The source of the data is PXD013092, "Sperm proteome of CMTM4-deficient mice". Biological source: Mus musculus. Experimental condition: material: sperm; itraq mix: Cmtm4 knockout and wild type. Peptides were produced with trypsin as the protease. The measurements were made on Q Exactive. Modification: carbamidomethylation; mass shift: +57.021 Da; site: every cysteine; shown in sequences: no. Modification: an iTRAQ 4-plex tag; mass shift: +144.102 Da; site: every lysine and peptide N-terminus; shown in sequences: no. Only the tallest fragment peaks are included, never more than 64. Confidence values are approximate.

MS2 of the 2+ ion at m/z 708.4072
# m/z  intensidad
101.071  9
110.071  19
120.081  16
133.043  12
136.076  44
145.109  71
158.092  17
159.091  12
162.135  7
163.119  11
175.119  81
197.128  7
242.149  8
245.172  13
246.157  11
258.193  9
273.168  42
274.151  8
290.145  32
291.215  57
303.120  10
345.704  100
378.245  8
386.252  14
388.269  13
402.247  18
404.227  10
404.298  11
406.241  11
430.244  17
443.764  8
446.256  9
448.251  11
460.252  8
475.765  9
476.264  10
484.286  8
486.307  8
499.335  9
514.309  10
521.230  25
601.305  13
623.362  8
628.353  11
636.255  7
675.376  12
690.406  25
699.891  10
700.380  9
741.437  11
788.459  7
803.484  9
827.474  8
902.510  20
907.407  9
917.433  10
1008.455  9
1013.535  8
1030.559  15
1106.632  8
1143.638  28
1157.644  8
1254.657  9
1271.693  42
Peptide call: QLQNIIQATSR (0.99)
PTMs: only the fixed ones; Formula: C57[13C]3H106N19[15N]O19; Monoisotopic mass: 1414.8014 Da; Mass error: -1.1 ppm; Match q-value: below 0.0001; Protein match: Desmoplakin (Dsp, E9Q557); Organism: Mus musculus; Order not shown by the fragments: I6-S10
Peak assignments:
101.071 Imm-Q
145.109 intact tag
158.092 y1-NH3+
175.119 y1+
245.172 a1+
273.168 b1+
386.252 b2+
514.309 b3+
628.353 b4+
675.376 y6+
699.891 precursor-NH3++
741.437 b5+
788.459 y7+
902.510 y8+
1013.535 y9-NH3+
1030.559 y9+
1143.638 y10+